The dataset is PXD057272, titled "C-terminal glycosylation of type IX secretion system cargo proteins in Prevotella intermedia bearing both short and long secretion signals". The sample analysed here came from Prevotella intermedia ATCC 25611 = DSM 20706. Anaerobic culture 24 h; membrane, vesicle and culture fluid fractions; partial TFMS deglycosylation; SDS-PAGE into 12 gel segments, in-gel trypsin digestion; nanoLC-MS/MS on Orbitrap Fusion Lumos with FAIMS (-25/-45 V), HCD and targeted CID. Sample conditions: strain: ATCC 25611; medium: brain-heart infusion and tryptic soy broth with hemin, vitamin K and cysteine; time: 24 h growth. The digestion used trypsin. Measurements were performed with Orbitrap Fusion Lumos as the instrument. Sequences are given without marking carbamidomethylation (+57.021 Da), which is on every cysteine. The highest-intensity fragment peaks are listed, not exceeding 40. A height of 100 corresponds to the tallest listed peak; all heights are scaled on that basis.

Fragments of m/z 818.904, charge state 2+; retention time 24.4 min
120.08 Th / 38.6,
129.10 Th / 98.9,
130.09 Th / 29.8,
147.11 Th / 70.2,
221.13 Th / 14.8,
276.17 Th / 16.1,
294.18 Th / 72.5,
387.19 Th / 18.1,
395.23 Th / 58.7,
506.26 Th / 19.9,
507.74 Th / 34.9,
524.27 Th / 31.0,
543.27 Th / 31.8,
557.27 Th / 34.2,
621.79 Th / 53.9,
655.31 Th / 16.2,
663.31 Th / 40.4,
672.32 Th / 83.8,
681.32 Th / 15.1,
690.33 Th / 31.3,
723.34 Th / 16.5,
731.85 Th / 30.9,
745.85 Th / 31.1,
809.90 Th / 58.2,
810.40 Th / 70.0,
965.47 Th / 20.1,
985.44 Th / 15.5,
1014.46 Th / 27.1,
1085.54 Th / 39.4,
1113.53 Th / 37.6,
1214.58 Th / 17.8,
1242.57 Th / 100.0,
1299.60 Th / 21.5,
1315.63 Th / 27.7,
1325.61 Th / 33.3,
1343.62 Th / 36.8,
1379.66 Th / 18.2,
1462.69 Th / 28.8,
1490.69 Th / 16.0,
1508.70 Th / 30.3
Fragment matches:
y1 +K	147.11
y2 +F	294.18
y3 +T	395.23
y4 +E	524.27
y8	965.47
y11 +EER	1379.66
y11++	690.33
y12 +E	1508.70
b3 +KEE	387.19
b8	1014.46
b8++	507.74
b9 +V	1113.53
b9++	557.27
b10 +E	1242.57
b10++	621.79
b11 +T	1343.62
b12 +F	1490.69
b12++	745.85
y1-H2O	129.10
y1-NH3	130.09
y2-H2O	276.17
y4-H2O	506.26
y11-H2O++	681.32
b5-NH3	655.31
b11-H2O	1325.61
b11-H2O++	663.31
a9	1085.54
a10	1214.58
a11	1315.63
a12	1462.69
precursor-H2O++	809.90
precursor-NH3++	810.40
F immonium	120.08
Match: KEEERPNMVETFK (confidence 0.99)
Formula: C70H113N19O24S | Share of listed intensity explained: 86% | Precursor neutral mass: 1635.793 Da